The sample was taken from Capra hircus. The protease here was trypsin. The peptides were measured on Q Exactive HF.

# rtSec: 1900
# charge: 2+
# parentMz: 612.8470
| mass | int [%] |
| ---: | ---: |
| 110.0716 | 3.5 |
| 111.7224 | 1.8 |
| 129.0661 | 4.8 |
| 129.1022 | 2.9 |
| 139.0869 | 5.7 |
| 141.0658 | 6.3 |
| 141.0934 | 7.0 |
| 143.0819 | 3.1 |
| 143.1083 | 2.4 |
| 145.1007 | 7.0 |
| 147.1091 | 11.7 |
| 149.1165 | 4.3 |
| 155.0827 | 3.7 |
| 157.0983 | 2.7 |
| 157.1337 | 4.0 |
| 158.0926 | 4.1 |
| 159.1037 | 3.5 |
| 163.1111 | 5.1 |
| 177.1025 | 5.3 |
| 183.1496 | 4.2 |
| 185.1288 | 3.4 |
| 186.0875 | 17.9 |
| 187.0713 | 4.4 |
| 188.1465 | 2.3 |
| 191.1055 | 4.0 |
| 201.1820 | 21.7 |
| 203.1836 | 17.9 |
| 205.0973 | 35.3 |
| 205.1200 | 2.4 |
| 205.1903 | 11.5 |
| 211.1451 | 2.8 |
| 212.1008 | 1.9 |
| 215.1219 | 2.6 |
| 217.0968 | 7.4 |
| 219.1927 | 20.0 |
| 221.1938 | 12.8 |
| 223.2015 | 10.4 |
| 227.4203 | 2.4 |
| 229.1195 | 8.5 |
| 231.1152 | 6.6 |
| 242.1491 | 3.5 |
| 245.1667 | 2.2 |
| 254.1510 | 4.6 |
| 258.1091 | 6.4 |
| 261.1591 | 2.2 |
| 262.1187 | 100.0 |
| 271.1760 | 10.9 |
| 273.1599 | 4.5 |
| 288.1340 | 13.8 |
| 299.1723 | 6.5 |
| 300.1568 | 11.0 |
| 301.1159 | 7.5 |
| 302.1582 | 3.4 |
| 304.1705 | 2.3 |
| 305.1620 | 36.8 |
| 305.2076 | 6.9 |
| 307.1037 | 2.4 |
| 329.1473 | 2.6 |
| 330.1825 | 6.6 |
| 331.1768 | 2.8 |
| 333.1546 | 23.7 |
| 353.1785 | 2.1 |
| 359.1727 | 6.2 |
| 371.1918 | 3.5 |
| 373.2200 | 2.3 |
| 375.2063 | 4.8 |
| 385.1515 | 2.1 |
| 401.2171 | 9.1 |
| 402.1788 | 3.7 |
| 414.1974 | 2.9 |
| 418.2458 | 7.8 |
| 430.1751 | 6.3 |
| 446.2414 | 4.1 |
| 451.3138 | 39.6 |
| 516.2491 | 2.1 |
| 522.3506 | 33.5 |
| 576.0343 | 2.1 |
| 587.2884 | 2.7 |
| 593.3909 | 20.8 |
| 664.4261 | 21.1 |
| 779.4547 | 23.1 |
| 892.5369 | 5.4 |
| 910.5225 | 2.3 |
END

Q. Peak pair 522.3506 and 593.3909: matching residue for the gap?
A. The distance between the peaks is 71.0403, which fits the residue mass of alanine (A), 71.0371.

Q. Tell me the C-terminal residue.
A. K, that is, lysine.

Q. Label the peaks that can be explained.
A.
ion	m/z
y1 +K[iTRAQ8plex]	451.3138
y2 +A	522.3506
y3 +A	593.3909
y4 +A	664.4261
y5 +D	779.4547
y6 +L	892.5369
b2 +FG	205.0973
b3 +G	262.1187
b4 +A	333.1546
b5 +L	446.2414
a2	177.1025
a4	305.1620
a5	418.2458
int. GA	129.0661
int. AA	143.0819
int. AL-CO	157.1337
int. AL	185.1288
int. GGA	186.0875
int. DA	187.0713
int. LD	229.1195
int. GAL	242.1491
int. DAA	258.1091
int. GGAL	299.1723
int. ALD	300.1568
int. DAAA	329.1473
int. ALDA	371.1918

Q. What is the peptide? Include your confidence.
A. {"FGGALDAAAK[iTRAQ8plex]": "99%"}

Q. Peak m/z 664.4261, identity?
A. The signal at m/z 664.4261 corresponds to y4, namely the last 4 residues (AAAK), charge 1+.